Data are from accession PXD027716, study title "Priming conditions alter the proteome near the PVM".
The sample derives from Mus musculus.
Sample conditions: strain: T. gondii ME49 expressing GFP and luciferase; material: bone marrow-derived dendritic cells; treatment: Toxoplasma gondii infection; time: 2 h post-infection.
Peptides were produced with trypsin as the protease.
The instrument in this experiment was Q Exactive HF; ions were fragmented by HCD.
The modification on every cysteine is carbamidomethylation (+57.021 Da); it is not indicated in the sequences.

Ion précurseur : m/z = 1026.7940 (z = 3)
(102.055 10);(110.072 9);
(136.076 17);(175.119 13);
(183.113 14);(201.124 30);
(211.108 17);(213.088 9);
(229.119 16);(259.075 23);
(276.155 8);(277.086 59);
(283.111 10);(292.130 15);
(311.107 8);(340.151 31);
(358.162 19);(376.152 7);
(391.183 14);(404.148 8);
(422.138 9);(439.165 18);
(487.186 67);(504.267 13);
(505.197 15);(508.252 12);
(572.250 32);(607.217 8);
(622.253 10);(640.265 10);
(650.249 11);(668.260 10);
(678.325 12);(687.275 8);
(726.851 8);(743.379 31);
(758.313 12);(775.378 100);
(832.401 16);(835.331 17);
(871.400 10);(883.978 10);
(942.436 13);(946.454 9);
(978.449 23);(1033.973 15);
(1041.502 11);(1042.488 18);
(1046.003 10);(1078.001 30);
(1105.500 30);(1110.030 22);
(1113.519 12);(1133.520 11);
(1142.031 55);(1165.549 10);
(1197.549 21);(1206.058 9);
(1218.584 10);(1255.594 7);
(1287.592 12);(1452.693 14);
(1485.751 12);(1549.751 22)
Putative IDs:
1. EVEM(+15.99)YQGAAQYENPPHIYALADSM(+15.99)YR - confident, 99%
Elemental formula: C135H196N34O45S2
Calculated mass: 3077.3535 Da
Precursor error: +2.2 ppm
Intensity explained: 90%
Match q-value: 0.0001
From protein: Unconventional myosin-Ie (Myo1e, E9Q634)
Protein positions: 72-97
Observed mass: 3077.360 Da
Labelled peaks: y1 +R (175.119), y4 +SM(+15.99)Y (572.250), y5 +D (687.275), y6 +A (758.313), y7 +L (871.400), y8 +A (942.436), y9 +Y (1105.500), y10 +I (1218.584), y11^2+ +H (678.325), y12 +P (1452.693), y12^2+ (726.851), y13 +P (1549.751), y13^2+ (775.378), y14^2+ +N (832.401), y16^2+ +YE (978.449), y17^2+ +Q (1042.488), y18^2+ +A (1078.001), y19^2+ +A (1113.519), y20^2+ +G (1142.031), y21^2+ +Q (1206.058), y22^2+ +Y (1287.592), b2 +EV (229.119), b3 +E (358.162), b4 +M(+15.99) (505.197), b5 +Y (668.260), y4-64 (508.252), y9-64 (1041.502), y13-64 (1485.751), y13-64^2+ (743.379), y16-64^2+ (946.454), y17-17^2+ (1033.973), y18-64^2+ (1046.003), y20-64^2+ (1110.030), y20-17^2+ (1133.520), y21-17^2+ (1197.549), y22-64^2+ (1255.594), b2-18 (211.108), b3-18 (340.151), b4-18 (487.186), b5-18 (650.249), b7-18 (835.331), a1 (102.055), a2 (201.124), a5 (640.265), int(EM(+15.99)-18) (259.075), int(EM(+15.99)) (277.086), int(M(+15.99)Y-28) (283.111), int(YQ) (292.130), int(M(+15.99)Y) (311.107), int(VEM(+15.99)) (376.152), int(M(+15.99)YQ) (439.165), H immonium (110.072), Y immonium (136.076)